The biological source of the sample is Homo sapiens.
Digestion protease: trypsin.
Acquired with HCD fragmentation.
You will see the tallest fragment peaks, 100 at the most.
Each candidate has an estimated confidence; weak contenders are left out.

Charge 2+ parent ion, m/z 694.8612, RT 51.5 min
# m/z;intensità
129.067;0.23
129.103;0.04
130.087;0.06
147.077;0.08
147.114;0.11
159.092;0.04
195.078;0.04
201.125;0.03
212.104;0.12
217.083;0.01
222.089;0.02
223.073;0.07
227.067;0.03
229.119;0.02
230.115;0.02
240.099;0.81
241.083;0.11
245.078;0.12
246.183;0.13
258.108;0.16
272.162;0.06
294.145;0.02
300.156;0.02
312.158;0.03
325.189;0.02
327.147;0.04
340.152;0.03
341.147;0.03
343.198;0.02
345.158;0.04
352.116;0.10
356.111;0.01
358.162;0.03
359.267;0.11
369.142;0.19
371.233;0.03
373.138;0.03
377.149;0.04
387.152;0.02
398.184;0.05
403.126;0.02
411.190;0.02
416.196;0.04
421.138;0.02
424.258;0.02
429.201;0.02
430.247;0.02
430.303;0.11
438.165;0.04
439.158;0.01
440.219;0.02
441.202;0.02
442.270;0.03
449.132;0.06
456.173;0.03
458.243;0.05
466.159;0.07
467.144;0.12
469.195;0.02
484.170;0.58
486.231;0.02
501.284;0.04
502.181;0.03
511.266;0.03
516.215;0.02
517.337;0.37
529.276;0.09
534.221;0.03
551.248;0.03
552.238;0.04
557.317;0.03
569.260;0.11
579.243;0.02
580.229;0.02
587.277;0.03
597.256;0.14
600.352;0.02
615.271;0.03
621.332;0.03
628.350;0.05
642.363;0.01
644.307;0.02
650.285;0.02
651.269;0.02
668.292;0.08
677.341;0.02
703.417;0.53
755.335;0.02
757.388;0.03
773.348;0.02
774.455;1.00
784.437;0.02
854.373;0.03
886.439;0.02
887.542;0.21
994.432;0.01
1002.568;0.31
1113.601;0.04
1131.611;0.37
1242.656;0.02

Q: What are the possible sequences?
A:
  EQEDIAWSALVK	secure, 99%

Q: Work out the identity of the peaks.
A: 147.11 y(1) +K; 246.18 y(2) +V; 359.27 y(3) +L; 430.30 y(4) +A; 517.34 y(5) +S; 703.42 y(6) +W; 774.46 y(7) +A; 887.54 y(8) +I; 1002.57 y(9) +D; 1131.61 y(10) +E; 258.11 b(2) +EQ; 387.15 b(3) +E; 502.18 b(4) +D; 615.27 b(5) +I; 129.10 y(1)-H2O; 130.09 y(1)-NH3; 1113.60 y(10)-H2O; 621.33 y(11)-H2O^2+; 240.10 b(2)-H2O; 241.08 b(2)-NH3; 369.14 b(3)-H2O; 484.17 b(4)-H2O; 597.26 b(5)-H2O; 668.29 b(6)-H2O; 854.37 b(7)-H2O; 230.12 a(2); 201.13 int. DI-CO; 217.08 int. ED-CO; 227.07 int. ED-H2O; 229.12 int. DI; 245.08 int. ED; 272.16 int. SAL; 300.16 int. DIA; 327.15 int. AWS-H2O; 340.15 int. EDI-H2O; 345.16 int. AWS; 358.16 int. EDI; 371.23 int. SALV; 373.14 int. QED; 416.20 int. AWSA; 429.20 int. EDIA; 458.24 int. IAWS; 159.09 imm(W)